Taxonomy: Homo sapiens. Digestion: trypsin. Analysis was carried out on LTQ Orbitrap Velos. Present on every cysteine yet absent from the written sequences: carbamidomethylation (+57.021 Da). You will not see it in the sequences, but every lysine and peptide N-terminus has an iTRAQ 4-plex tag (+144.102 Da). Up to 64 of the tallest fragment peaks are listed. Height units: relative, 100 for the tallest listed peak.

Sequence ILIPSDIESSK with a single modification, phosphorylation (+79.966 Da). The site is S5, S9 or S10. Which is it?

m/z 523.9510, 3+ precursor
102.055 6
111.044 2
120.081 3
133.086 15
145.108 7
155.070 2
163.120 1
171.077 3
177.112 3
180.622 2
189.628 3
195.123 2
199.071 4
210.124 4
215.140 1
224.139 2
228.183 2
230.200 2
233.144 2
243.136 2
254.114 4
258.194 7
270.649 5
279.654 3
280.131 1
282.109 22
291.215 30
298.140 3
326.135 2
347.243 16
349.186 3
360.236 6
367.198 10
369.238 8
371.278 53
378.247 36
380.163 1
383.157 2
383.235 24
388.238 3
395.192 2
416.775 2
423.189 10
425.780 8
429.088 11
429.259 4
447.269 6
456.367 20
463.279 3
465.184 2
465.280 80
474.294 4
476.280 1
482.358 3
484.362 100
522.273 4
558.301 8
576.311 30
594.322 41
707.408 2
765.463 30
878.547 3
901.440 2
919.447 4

The location is S5: ILIPS(+79.97)DIESSK. The modification must be on S5, not on S9, to fit y3 at 465.280, y4 at 594.322 and y5 at 707.408. S5 accounts for y2 at 378.247, y3 at 465.280 and y4 at 594.322, which S10 cannot do.

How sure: very high, 99%
Marked peaks: 102.055 immonium E, 145.108 whole tag, 180.622 y2-H2O++, 189.628 y2++, 215.140 internal IE-CO, 224.139 y3-H2O++, 230.200 a1, 233.144 y3++, 243.136 internal IE, 258.194 b1, 291.215 y1, 360.236 y2-H2O, 371.278 b2, 378.247 y2, 447.269 y3-H2O, 456.367 a3, 465.280 y3, 484.362 b3, 576.311 y4-H2O, 594.322 y4, 707.408 y5, 765.463 b6-H3PO4, 878.547 b7-H3PO4